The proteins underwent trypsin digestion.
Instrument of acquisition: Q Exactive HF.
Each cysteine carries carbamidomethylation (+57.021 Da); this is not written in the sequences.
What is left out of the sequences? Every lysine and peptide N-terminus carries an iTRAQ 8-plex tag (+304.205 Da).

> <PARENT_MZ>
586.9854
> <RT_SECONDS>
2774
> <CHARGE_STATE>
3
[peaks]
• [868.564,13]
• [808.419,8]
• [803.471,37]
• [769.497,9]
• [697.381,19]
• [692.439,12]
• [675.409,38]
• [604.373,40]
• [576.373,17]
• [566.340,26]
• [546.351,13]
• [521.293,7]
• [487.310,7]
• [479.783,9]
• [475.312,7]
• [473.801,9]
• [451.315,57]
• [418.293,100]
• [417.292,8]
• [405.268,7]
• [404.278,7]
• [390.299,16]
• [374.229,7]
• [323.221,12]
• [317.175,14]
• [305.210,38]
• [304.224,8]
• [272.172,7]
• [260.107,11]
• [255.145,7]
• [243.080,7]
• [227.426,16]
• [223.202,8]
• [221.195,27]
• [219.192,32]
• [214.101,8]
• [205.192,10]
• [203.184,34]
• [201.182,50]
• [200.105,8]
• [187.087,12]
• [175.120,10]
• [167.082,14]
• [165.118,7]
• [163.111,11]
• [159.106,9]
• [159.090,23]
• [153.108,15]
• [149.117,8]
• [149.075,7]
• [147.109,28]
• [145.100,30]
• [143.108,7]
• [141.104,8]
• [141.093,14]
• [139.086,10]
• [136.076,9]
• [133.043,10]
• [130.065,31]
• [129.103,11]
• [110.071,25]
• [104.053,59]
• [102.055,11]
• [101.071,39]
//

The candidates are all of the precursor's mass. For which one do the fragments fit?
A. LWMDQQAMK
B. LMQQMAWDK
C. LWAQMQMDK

The answer is LWAQMQMDK, option C. How many b and y ions does each candidate match? 3 for A, 3 for B and 7 for C.

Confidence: very high, 99%
Ions assigned: 101.071 [imm. Q], 104.053 [imm. M], 159.090 [imm. W], 305.210 [cleaved tag], 390.299 [a(1)], 418.293 [b(1)], 451.315 [y(1)], 566.340 [y(2)], 576.373 [a(2)], 604.373 [b(2)], 675.409 [b(3)], 697.381 [y(3)], 803.471 [b(4)], 808.419 [y(4)-NH3]